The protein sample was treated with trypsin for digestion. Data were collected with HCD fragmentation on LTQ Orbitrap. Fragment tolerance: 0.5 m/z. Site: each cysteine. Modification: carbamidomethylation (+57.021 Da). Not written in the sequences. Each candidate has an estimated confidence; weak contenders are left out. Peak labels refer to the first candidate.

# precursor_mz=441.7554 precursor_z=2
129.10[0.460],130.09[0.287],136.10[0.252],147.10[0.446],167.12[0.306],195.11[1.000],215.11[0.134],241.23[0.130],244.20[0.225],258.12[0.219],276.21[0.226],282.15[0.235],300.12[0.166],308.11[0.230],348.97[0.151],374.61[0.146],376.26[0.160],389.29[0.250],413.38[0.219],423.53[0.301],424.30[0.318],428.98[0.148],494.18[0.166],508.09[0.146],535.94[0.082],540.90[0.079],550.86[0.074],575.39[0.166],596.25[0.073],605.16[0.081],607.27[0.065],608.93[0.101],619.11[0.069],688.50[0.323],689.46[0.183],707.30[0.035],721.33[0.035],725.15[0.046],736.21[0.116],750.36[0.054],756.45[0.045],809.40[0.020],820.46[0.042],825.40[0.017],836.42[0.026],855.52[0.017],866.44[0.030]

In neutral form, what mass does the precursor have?
The expression (m/z − 1.00728) × 2 evaluates to 881.496 Da.

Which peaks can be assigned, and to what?
147.10 [y1]; 276.21 [y2]; 389.29 [y3]; 575.39 [y5]; 688.50 [y6]; 413.38 [y7²⁺]; 195.11 [b2]; 308.11 [b3]; 494.18 [b5]; 607.27 [b6]; 129.10 [y1-H2O]; 258.12 [y2-H2O]; 167.12 [a2]; 689.46 [y6 M+1]

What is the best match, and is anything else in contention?
GHISVLEK
Match confidence: 0.99

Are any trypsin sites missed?
There are none.

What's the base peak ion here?
The signal at m/z 195.11 corresponds to b2, namely the first 2 residues (GH), charge 1+.

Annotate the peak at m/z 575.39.
m/z 575.39 corresponds to y5, i.e. the last 5 residues (SVLEK), charge 1+.

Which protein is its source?
Apolipoprotein Bb, tandem duplicate 1 isoform X1 (apobb.1, A0A8M2B7H0), residues 2740 to 2747.